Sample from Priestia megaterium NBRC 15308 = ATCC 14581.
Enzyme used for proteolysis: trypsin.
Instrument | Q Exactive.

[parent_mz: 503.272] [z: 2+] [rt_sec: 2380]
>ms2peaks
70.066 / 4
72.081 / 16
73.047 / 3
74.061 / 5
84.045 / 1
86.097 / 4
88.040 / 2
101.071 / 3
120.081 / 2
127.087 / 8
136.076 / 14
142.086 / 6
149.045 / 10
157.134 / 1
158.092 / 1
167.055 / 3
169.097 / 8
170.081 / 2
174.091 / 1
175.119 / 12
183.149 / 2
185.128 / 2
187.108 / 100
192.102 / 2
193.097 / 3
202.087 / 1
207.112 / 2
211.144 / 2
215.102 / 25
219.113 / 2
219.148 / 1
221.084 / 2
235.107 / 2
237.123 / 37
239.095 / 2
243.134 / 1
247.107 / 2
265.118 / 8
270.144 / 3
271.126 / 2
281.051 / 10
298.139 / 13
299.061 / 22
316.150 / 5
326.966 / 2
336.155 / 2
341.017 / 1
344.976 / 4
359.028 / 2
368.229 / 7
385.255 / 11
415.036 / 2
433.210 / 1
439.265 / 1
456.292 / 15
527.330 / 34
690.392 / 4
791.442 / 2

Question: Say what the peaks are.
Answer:
175.119  y1 +R
385.255  y3 +PL
456.292  y4 +A
527.330  y5 +A
690.392  y6 +Y
791.442  y7 +T
215.102  b2 +DV
316.150  b3 +T
158.092  y1-NH3
368.229  y3-NH3
439.265  y4-NH3
298.139  b3-H2O
88.040  a1
187.108  a2
169.097  int. AP
183.149  int. PL-CO
207.112  int. YA-CO
211.144  int. PL
235.107  int. YA
237.123  int. TY-CO
247.107  int. TY-H2O
265.118  int. TY
336.155  int. TYA
70.066  Imm-P
72.081  Imm-V
74.061  Imm-T
86.097  Imm-L/I
136.076  Imm-Y

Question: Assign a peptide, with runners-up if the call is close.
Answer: DVTYAAPLR
How sure: confident, 99%

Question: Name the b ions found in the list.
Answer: b2 and b3.

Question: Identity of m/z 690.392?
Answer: m/z 690.392 = y6; the last 6 residues (YAAPLR), charge 1+.

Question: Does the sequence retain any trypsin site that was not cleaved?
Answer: The peptide contains none.